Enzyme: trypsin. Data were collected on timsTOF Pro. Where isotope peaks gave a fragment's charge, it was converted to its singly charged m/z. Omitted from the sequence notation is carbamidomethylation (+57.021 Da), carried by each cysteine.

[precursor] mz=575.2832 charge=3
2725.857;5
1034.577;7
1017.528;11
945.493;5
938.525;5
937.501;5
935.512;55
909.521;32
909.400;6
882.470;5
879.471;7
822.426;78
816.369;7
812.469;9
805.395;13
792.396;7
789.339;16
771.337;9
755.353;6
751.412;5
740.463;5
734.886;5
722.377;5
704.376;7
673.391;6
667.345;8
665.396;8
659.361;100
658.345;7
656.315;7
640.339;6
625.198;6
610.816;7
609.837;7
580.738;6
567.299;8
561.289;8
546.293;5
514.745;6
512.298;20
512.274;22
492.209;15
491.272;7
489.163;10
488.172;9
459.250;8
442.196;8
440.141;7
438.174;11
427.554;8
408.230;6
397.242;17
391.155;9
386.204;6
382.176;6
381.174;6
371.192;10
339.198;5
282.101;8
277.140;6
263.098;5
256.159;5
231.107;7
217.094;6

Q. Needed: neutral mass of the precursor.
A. The expression (m/z − 1.00728) × 3 evaluates to 1722.828 Da.

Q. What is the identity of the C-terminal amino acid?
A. Arginine (R).

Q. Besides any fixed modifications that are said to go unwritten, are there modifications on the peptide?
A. No, there is none to report.

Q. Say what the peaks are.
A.
263.10 → b2+
391.16 → b3+
397.24 → internal-PSVL
408.23 → y3-NH3+
459.25 → y7-H2O++
488.17 → b4-H2O+
489.16 → b4-NH3+
512.30 → y4+
609.84 → y10++
658.35 → y11-H2O++
659.36 → y5+
667.35 → y11++
722.38 → y12-H2O++
771.34 → b7-H2O+
789.34 → b7+
805.40 → y6-NH3+
822.43 → y6+
935.51 → y7+
1034.58 → y8+

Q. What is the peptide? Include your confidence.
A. FDQDPSVLYFSIHR (prob. 99%)

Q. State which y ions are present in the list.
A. y4, y5, y6, y7, y8, y10 and y11.

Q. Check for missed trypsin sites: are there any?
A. Zero.